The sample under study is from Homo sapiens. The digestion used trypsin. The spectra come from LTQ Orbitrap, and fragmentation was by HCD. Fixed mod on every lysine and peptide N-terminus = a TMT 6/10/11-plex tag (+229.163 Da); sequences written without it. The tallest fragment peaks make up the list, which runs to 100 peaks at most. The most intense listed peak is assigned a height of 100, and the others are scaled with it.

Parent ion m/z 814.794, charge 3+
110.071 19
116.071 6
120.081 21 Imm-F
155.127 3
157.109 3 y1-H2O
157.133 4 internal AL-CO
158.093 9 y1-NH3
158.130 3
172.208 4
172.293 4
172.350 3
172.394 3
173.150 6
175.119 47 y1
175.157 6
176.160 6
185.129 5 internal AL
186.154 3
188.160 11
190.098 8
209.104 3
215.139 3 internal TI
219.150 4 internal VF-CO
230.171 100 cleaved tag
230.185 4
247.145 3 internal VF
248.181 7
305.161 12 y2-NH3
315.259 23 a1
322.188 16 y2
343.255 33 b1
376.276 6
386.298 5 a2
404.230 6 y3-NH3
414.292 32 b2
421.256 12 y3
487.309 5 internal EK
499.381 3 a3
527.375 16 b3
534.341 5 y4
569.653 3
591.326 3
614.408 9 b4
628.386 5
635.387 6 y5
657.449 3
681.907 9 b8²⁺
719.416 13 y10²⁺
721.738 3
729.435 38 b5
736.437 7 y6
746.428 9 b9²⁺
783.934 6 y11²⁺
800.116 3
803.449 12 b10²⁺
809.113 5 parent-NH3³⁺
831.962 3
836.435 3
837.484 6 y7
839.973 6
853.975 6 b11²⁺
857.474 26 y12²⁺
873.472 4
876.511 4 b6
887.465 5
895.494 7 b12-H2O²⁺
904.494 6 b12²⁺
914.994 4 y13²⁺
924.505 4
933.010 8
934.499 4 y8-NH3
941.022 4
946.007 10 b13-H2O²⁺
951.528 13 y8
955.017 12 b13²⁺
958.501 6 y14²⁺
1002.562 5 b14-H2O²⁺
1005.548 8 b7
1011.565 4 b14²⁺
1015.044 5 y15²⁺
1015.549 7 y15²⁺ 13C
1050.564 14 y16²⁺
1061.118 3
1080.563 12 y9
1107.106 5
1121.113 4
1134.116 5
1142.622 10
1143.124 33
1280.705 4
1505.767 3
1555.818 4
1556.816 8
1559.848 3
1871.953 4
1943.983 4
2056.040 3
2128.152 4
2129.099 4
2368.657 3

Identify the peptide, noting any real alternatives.
LALSDFEKENTTTIVFR
Confidence: near certain

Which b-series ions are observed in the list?
b1, b2, b3, b4, b5, b6, b7, b8, b9, b10, b11, b12, b13 and b14.

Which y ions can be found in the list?
y1, y2, y3, y4, y5, y6, y7, y8, y9, y10, y11, y12, y13, y14, y15 and y16.

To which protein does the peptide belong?
Kinetochore-associated protein 1 (KNTC1, P50748), residues 706 to 722.

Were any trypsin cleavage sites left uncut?
The sequence shows 1: after K8.